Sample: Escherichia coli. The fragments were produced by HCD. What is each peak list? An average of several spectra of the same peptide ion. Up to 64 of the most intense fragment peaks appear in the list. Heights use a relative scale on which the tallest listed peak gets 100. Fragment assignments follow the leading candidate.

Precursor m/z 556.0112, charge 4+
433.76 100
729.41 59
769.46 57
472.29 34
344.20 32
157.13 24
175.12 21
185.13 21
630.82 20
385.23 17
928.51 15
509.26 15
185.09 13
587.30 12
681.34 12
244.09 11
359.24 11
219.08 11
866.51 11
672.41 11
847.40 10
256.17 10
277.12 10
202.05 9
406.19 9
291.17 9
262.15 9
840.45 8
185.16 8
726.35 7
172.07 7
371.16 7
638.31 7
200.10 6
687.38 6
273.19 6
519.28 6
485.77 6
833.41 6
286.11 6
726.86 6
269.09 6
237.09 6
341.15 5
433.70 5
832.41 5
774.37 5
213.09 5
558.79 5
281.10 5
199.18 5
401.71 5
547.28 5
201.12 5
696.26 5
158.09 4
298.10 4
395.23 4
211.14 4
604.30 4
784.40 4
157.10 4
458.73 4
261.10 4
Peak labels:
  175.12 y1 +R
  359.24 y3 +AL
  687.38 y6 +GRD
  344.20 y6^2+
  401.71 y7^2+ +N[Deamidated]
  458.73 y8^2+ +N
  509.26 y9^2+ +T
  558.79 y10^2+ +V
  587.30 y11^2+ +G
  630.82 y12^2+ +S
  681.34 y13^2+ +T
  172.07 b2 +NG
  286.11 b3 +N
  158.09 y1-NH3
  784.40 y7-H2O
  269.09 b3-NH3
  696.26 b8-NH3
  244.09 internal-GEG
  371.16 internal-PSGE
Likeliest peptide: NGNPSGEGFTSGVTNN[Deamidated]GRDALR
Conf.: 98%
Calculated mass: 2220.0156 Da | Share of listed intensity explained: 25% | Bond coverage: 12 of 21 | Protein's organism: Escherichia coli | Stretches of unproven order: N1-G2, P4-F9, G17-D19, A20-L21